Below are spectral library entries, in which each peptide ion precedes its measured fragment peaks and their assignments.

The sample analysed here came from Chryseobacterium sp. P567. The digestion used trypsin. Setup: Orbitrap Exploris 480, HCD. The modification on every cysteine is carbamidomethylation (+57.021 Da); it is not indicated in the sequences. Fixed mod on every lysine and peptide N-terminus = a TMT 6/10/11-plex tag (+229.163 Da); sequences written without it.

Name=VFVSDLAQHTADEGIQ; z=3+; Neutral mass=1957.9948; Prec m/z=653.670
    147.0764 -> I=100.0 <y1>
    110.0711 -> I=41.9 <imm(H)>
    1089.6130 -> I=38.0 <b8>
    777.4333 -> I=33.3 <b5>
    757.3956 -> I=27.6 <b12++>
    961.5544 -> I=24.6 <b7>
    664.3636 -> I=19.9 <b10++>
    850.4264 -> I=17.4 <b14++>
    613.8402 -> I=16.7 <b9++>
    890.5181 -> I=13.8 <b6>
    230.1700 -> I=12.7 <intact tag>
    136.0756 -> I=11.2
    655.3585 -> I=10.6 <b10-H2O++>
    202.0775 -> I=10.4
    376.2757 -> I=9.6
    329.2387 -> I=9.6 <b1>
    690.8774 -> I=8.6 <b11-H2O++>
    821.9171 -> I=8.6 <b13++>
    586.3384 -> I=8.2
    476.3067 -> I=8.1 <b2>
    575.3749 -> I=8.0 <b3>
    748.3896 -> I=7.7 <b12-H2O++>
    425.1778 -> I=6.5 <internal HTAD>
    642.3508 -> I=6.4
    756.4812 -> I=5.7
    841.4208 -> I=5.7 <b14-H2O++>
    978.5820 -> I=5.5
    643.3986 -> I=5.4
    239.1137 -> I=5.2 <internal HT>
    463.3076 -> I=5.0
    611.2419 -> I=4.9
    641.3605 -> I=4.7
    301.2437 -> I=4.7 <a1>
    699.8815 -> I=4.6 <b11++>
    1061.6202 -> I=4.6 <a8>
    599.8436 -> I=4.4
    445.7628 -> I=4.3
    884.4657 -> I=4.0
    633.4125 -> I=4.0
    650.3661 -> I=3.9
    120.0807 -> I=3.9 <imm(F)>
    260.1604 -> I=3.5 <y2>
    200.1028 -> I=3.4 <internal AQ>
    221.1035 -> I=3.2 <internal HT-H2O>
    812.9095 -> I=3.2 <b13-H2O++>
    648.3396 -> I=3.1
    302.0983 -> I=3.0 <internal DEG>
    466.2764 -> I=2.8
    591.8435 -> I=2.8
    534.3439 -> I=2.8
    481.2816 -> I=2.7
    662.4064 -> I=2.7 <b4>
    492.7740 -> I=2.7
    892.9706 -> I=2.5
    143.1177 -> I=2.5
    536.2086 -> I=2.4
    492.2719 -> I=2.4
    530.3135 -> I=2.4
    649.3717 -> I=2.4
    931.5485 -> I=2.4
    266.1248 -> I=2.3 <internal QH>
    807.9185 -> I=2.3
    605.3321 -> I=2.3 <b9-NH3++>
    919.5392 -> I=2.2
END
P(correct): 0.99

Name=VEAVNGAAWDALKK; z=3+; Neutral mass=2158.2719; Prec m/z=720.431
    1066.5392 -> I=100.0
    230.1701 -> I=90.6 <intact tag>
    518.3497 -> I=72.8
    376.2758 -> I=60.2 <y1>
    804.4442 -> I=54.5
    447.3128 -> I=43.2
    1003.0845 -> I=39.9
    136.0756 -> I=37.9
    735.4232 -> I=37.4
    120.0806 -> I=36.2
    631.4339 -> I=36.1
    459.3308 -> I=33.4 <y4++>
    1002.5823 -> I=28.1
    258.1448 -> I=27.0
    147.1128 -> I=26.2
    621.3477 -> I=22.2
    561.3591 -> I=21.8
    664.3864 -> I=21.3
    1002.0805 -> I=21.0
    414.2912 -> I=20.5
    202.0775 -> I=20.0
    689.4179 -> I=19.5
    276.1554 -> I=19.1
    577.3541 -> I=18.0
    822.4556 -> I=17.7
    458.2812 -> I=17.7 <b2>
    343.2542 -> I=16.3
    951.5140 -> I=16.1
    430.2863 -> I=15.4 <a2>
    1165.6085 -> I=14.8
    329.2387 -> I=14.5 <b1>
    950.5128 -> I=14.5
    1065.5374 -> I=14.1
    794.4989 -> I=12.4
    1285.6818 -> I=12.2
    1283.7122 -> I=11.8
    359.2119 -> I=11.7
    375.2238 -> I=11.7
    159.0764 -> I=11.7
    529.3174 -> I=11.4 <b3>
    1282.7203 -> I=11.4
    941.5260 -> I=11.3 <b8>
    952.5677 -> I=11.3
    916.5291 -> I=10.1
    159.0916 -> I=10.0 <imm(W)>
    1294.6470 -> I=10.0
    301.2431 -> I=9.8 <a1>
    628.3860 -> I=9.7 <b4>
    870.4868 -> I=9.4 <b7>
    240.1341 -> I=9.4
    402.7268 -> I=9.0
    315.2590 -> I=8.8
    110.0710 -> I=8.6
    646.3759 -> I=8.6
    1242.6340 -> I=8.5 <b10>
    994.5642 -> I=8.2
    717.4128 -> I=8.2
    1032.6819 -> I=8.1 <y5>
    1137.5928 -> I=8.0
    932.5006 -> I=8.0
    1001.5828 -> I=7.8
    263.1024 -> I=7.8
    1286.6536 -> I=7.8
    1136.5734 -> I=7.8
END
P(correct): 0.99